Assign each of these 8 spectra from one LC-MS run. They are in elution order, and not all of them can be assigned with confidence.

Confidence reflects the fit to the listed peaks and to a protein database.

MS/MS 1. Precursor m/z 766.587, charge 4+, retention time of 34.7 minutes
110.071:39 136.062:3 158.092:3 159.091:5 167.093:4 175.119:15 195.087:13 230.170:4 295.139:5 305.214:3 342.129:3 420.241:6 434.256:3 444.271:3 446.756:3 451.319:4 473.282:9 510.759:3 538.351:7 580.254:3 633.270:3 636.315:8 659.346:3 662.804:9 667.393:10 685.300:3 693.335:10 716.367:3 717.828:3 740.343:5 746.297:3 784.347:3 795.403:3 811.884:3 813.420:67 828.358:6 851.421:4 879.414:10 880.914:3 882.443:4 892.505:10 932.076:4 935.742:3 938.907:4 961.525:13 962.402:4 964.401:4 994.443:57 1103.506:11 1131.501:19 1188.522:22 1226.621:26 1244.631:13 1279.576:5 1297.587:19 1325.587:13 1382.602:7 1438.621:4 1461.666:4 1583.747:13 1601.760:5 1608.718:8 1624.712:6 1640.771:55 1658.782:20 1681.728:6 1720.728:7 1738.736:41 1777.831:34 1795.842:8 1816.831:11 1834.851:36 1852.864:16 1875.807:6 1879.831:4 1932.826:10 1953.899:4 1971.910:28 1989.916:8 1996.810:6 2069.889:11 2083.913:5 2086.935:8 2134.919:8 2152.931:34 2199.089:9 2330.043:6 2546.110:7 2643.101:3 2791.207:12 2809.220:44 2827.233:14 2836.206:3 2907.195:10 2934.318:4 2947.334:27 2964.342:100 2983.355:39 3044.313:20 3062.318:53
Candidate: [+304.2071]-DSEGWDHGHGGGAGDTSRS[+79.9663]PGGEQGLR
Match confidence: almost certain
Alternatives: none
Chemical formula: C115[13C]7H185N40[15N]2O49P
Explained intensity: 56%
Taxon: Rattus norvegicus
Annotated peaks: 110.071 is immonium H, 158.092 is y1-17, 159.091 is immonium W, 167.093 is internal HG-28, 175.119 is y1, 195.087 is internal HG, 305.214 is whole tag, 420.241 is b1, 473.282 is y4, 580.254 is y18^3+, 636.315 is b3, 659.346 is y6, 662.804 is y12^2+, 693.335 is b4, 716.367 is y7, 784.347 is b13^2+, 795.403 is y8-18, 813.420 is y8, 851.421 is a5, 879.414 is b5, 882.443 is y9-98, 962.402 is y9-18, 964.401 is b17^2+, 994.443 is b6, 1103.506 is a7, 1131.501 is b7, 1188.522 is b8, 1226.621 is y12-98, 1297.587 is a9, 1325.587 is b9, 1382.602 is b10, 1583.747 is y17-98, 1624.712 is b14, 1640.771 is y18-98, 1681.728 is y17, 1720.728 is y18-18, 1738.736 is y18, 1777.831 is y19-98, 1834.851 is y20-98, 1875.807 is y19, 1932.826 is y20, 1971.910 is y21-98, 2069.889 is y21, 2083.913 is b18, 2086.935 is y22-98, 2152.931 is b19-98, 2330.043 is y24-98, 2546.110 is y26-98

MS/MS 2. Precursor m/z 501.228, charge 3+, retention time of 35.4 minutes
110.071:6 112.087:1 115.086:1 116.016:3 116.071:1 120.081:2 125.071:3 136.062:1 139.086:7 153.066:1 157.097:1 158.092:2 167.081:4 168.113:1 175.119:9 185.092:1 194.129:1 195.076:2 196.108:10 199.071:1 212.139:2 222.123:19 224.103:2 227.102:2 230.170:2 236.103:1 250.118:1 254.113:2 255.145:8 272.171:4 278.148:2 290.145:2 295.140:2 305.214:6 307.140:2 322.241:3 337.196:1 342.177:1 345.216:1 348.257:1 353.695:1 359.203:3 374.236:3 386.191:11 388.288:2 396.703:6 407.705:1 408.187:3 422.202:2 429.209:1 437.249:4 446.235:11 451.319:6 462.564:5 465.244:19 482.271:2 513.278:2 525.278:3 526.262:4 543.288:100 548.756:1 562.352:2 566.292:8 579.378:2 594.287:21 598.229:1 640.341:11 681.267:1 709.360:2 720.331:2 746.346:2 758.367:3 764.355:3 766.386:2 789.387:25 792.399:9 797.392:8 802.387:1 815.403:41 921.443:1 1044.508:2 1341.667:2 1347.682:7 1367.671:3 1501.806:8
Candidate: [+304.2071]-C[+57.0215]ETS[+79.9663]PPSSPR
Match confidence: highly likely
Alternatives: [+304.2071]-C[+57.0215]ET[+79.9663]SPPSSPR (less likely)
Chemical formula: C52[13C]7H98N15[15N]2O24PS
Explained intensity: 47%
Annotated peaks (first sequence): 112.087 is immonium R-17, 157.097 is internal PS-28, 158.092 is y1-17, 167.081 is internal PS-18, 175.119 is y1, 185.092 is internal PS, 255.145 is y2-17, 272.171 is y2, 305.214 is whole tag, 342.177 is y3-17, 359.203 is y3, 429.209 is y4-17, 437.249 is a1, 446.235 is y4, 465.244 is b1, 525.278 is y5-18, 526.262 is y5-17, 543.288 is y5, 566.292 is a2, 594.287 is b2, 640.341 is y6, 709.360 is y7-98, 764.355 is b4-98

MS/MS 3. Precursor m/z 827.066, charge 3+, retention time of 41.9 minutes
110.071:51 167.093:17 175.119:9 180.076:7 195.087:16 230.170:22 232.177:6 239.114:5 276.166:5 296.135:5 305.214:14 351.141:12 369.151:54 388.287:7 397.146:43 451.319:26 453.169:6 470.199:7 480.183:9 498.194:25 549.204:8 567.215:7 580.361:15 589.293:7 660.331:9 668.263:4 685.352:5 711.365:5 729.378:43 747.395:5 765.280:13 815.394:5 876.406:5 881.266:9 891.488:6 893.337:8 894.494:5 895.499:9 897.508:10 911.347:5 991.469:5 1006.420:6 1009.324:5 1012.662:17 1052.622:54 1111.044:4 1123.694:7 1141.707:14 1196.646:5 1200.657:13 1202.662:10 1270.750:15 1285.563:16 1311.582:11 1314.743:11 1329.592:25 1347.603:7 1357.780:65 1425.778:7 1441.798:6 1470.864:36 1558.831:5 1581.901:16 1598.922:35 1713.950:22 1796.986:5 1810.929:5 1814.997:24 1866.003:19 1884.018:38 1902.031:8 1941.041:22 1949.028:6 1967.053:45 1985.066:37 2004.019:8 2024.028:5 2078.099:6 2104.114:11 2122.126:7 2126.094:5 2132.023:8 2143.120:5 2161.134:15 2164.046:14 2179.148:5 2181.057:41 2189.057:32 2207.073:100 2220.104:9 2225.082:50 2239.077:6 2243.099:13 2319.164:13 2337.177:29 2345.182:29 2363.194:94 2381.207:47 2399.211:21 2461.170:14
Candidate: [+304.2071]-K[+304.2071]EADPGETS[+79.9663]SEAPSETR
Match confidence: about even
Alternatives: [+304.2071]-K[+304.2071]EADPGET[+79.9663]SSEAPSETR (less likely)
Taxon: Rattus norvegicus
Annotated peaks (first sequence): 175.119 is y1, 276.166 is y2, 305.214 is whole tag, 589.293 is y5, 660.331 is y6, 876.406 is y8, 1052.622 is b4, 1329.592 is y13-98

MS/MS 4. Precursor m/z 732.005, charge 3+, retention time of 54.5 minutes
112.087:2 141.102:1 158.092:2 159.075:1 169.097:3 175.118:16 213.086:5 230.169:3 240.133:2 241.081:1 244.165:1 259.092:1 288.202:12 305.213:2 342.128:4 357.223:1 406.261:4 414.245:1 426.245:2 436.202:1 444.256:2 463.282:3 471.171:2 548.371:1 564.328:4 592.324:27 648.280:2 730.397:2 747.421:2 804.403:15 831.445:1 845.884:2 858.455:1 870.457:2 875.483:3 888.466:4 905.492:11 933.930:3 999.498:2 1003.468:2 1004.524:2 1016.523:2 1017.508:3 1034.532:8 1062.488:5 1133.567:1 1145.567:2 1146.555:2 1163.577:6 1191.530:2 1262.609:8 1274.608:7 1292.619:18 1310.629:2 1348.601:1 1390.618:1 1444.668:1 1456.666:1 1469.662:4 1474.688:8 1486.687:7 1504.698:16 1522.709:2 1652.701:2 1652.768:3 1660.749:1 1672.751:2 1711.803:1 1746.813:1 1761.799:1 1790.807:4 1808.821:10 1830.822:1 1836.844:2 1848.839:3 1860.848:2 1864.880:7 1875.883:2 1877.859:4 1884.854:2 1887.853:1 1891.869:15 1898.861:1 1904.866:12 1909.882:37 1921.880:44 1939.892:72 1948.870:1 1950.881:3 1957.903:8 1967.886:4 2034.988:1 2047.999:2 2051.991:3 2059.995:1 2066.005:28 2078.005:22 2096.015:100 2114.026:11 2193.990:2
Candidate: [+304.2071]-TGEPDEEEGTFRSS[+79.9663]IR
Match confidence: highly likely
Alternatives: [+304.2071]-TGEPDEEEGTFRS[+79.9663]SIR (less likely)
Chemical formula: C82[13C]7H142N23[15N]2O37P
Explained intensity: 26%
Taxon: Rattus norvegicus
Annotated peaks (first sequence): 112.087 is immonium R-17, 158.092 is y1-17, 175.118 is y1, 288.202 is y2, 305.213 is whole tag, 342.128 is internal EPD, 357.223 is y3-98, 406.261 is b1, 444.256 is y4-98, 463.282 is b2, 471.171 is internal EPDE, 564.328 is a3, 592.324 is b3, 747.421 is y6-98, 804.403 is b5, 845.884 is y15-98^2+, 905.492 is y8-98, 1003.468 is y8, 1034.532 is y9-98, 1062.488 is b7, 1163.577 is y10-98, 1191.530 is b8, 1292.619 is y11-98, 1504.698 is y13-98, 1652.768 is b12, 1808.821 is b14-98, 2193.990 is precursor

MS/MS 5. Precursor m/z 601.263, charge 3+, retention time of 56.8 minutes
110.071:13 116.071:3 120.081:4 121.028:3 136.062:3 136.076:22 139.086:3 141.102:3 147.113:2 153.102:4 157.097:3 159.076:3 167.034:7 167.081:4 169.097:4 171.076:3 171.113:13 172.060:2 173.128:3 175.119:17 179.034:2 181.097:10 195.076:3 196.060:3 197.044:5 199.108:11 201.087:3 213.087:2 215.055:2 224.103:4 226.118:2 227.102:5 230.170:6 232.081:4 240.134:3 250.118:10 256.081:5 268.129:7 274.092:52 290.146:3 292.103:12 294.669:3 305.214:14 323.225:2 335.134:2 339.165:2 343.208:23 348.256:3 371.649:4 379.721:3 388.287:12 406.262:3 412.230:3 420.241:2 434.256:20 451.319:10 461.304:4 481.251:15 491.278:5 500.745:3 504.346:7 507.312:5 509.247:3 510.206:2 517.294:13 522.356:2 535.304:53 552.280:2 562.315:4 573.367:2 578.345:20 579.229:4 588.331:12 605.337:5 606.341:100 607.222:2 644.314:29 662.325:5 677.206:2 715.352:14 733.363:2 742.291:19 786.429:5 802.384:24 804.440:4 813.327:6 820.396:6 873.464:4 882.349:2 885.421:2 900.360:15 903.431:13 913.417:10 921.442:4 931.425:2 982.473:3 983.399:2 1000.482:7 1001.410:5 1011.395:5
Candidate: [+304.2071]-ETAPTSAYS[+79.9663]S[+79.9663]PAR
Match confidence: almost certain
Alternatives: none
Chemical formula: C64[13C]7H115N17[15N]2O31P2
Explained intensity: 50%
Annotated peaks: 136.076 is immonium Y, 141.102 is internal AP-28, 159.076 is internal SA, 169.097 is internal AP, 171.113 is internal PT-28, 175.119 is y1, 181.097 is internal PT-18, 199.108 is internal PT, 305.214 is whole tag, 343.208 is y3, 371.649 is y6-98^2+, 406.262 is a1, 412.230 is y4-98, 434.256 is b1, 507.312 is a2, 510.206 is y4, 517.294 is b2-18, 535.304 is b2, 578.345 is a3, 579.229 is y5-98, 588.331 is b3-18, 606.341 is b3, 677.206 is y5, 742.291 is y6-98, 786.429 is b5-18, 804.440 is b5, 813.327 is y7-98, 873.464 is b6-18, 900.360 is y8-98, 1001.410 is y9-98

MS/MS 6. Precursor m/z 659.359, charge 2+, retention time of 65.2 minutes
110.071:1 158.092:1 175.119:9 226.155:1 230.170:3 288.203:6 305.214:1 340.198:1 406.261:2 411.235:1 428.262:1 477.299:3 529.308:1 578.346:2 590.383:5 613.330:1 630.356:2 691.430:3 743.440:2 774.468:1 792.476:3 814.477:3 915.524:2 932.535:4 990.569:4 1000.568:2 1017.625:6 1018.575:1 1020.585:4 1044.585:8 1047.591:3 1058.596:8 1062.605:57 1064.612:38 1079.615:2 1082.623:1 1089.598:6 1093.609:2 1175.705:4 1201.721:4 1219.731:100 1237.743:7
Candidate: [+304.2071]-TAITTAS[+79.9663]IR
Match confidence: highly likely
Alternatives: none
Chemical formula: C47[13C]7H98N13[15N]2O20P
Explained intensity: 15%
Taxon: Rattus norvegicus
Annotated peaks: 158.092 is y1-17, 175.119 is y1, 288.203 is y2, 305.214 is whole tag, 406.261 is b1, 428.262 is y4-98, 477.299 is b2, 529.308 is y5-98, 590.383 is b3, 630.356 is y6-98, 691.430 is b4, 743.440 is y7-98, 774.468 is b5-18, 792.476 is b5, 814.477 is y8-98, 932.535 is b7-98

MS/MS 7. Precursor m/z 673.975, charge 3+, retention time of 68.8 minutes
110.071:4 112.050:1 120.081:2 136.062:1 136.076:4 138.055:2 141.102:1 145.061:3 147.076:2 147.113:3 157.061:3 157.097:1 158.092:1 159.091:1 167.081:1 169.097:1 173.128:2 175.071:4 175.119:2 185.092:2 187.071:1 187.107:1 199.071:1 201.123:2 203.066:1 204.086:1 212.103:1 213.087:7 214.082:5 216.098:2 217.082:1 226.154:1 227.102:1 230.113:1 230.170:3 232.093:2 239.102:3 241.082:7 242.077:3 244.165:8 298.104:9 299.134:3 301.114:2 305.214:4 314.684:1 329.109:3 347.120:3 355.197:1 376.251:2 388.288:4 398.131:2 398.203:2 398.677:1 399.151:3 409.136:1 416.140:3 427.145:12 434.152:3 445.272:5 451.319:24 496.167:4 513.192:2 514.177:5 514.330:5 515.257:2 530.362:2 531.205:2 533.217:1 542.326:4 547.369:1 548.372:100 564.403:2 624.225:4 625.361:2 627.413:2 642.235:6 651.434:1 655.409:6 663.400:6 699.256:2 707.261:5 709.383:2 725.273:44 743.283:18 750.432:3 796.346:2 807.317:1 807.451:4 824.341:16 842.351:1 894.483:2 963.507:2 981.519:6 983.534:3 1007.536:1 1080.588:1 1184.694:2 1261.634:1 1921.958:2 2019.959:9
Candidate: [+42.0106]-S[+79.9663]EGESQTVVSSGSDPK[+304.2071]
Match confidence: almost certain
Alternatives: none
Chemical formula: C73[13C]7H132N19[15N]2O37P
Explained intensity: 55%
Taxon: Rattus norvegicus
Annotated peaks: 145.061 is internal SG, 147.076 is internal SS-28, 157.061 is internal SS-18, 169.097 is internal VS-18, 173.128 is internal TV-28, 175.071 is internal SS, 185.092 is internal DP-28, 187.071 is internal EG, 187.107 is internal VS, 199.071 is internal ES-18, 201.123 is internal TV, 203.066 is internal SD, 212.103 is internal QT-18, 213.087 is internal DP, 214.082 is internal SSG-18, 216.098 is internal SQ, 217.082 is internal ES, 230.113 is internal QT, 232.093 is internal SSG, 241.082 is b2-98, 298.104 is b3-98, 305.214 is whole tag, 347.120 is internal SGSD, 427.145 is b4-98, 451.319 is y1, 514.177 is b5-98, 530.362 is y2-18, 548.372 is y2, 642.235 is b6-98, 663.400 is y3, 743.283 is b7-98, 750.432 is y4, 807.451 is y5, 842.351 is b8-98, 894.483 is y6, 963.507 is y7-18, 981.519 is y7, 1080.588 is y8

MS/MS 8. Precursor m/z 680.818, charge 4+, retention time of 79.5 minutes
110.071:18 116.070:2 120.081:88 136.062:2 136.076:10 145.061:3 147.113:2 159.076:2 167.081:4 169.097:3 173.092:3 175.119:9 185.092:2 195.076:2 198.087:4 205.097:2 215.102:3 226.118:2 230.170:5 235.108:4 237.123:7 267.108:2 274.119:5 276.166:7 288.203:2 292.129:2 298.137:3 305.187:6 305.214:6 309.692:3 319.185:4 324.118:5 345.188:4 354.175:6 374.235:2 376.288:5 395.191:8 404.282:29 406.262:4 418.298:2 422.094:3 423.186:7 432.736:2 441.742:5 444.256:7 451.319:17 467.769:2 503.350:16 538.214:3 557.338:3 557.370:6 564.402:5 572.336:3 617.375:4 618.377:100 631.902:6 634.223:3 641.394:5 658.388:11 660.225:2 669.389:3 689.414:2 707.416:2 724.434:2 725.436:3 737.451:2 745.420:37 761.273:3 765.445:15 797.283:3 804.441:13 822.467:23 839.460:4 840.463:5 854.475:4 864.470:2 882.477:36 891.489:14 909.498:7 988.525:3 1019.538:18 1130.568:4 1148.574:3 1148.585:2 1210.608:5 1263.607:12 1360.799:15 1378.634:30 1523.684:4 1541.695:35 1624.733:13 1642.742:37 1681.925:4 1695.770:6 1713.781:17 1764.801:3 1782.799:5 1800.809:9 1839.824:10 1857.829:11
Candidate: [+304.2071]-VVDFGSATYDDEHHSTLVS[+79.9663]TR
Match confidence: highly likely
Alternatives: none
Chemical formula: C108[13C]7H176N29[15N]2O43P
Explained intensity: 71%
Annotated peaks: 110.071 is immonium H, 120.081 is immonium F, 136.076 is immonium Y, 145.061 is internal GS, 159.076 is internal SA, 173.092 is internal AT, 175.119 is y1, 205.097 is internal FG, 215.102 is internal VD, 267.108 is internal EH, 274.119 is internal FGS-18, 276.166 is y2, 292.129 is internal FGS, 305.214 is whole tag, 345.188 is y3-98, 376.288 is a1, 404.282 is b1, 423.186 is internal SATY, 441.742 is y8-98^2+, 444.256 is y4-98, 503.350 is b2, 557.338 is y5-98, 618.377 is b3, 658.388 is y6-98, 737.451 is a4, 745.420 is y7-98, 765.445 is b4, 822.467 is b5, 882.477 is y8-98, 891.489 is b6-18, 909.498 is b6, 1019.538 is y9-98, 1148.585 is y10-98, 1263.607 is y11-98, 1378.634 is y12-98, 1541.695 is y13-98, 1642.742 is y14-98, 1713.781 is y15-98, 1800.809 is y16-98, 1857.829 is y17-98

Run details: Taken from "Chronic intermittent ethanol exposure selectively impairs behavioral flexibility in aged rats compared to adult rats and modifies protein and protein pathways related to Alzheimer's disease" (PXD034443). The origin of the sample is Rattus norvegicus. Sample conditions: material: hippocampus; time: young adult (8 weeks old at start); extract: phosphopeptide enrichment; tmt mix: ethanol gavage and water gavage rats; fraction: 3. enzyme=trypsin. Data were collected on Q Exactive HF.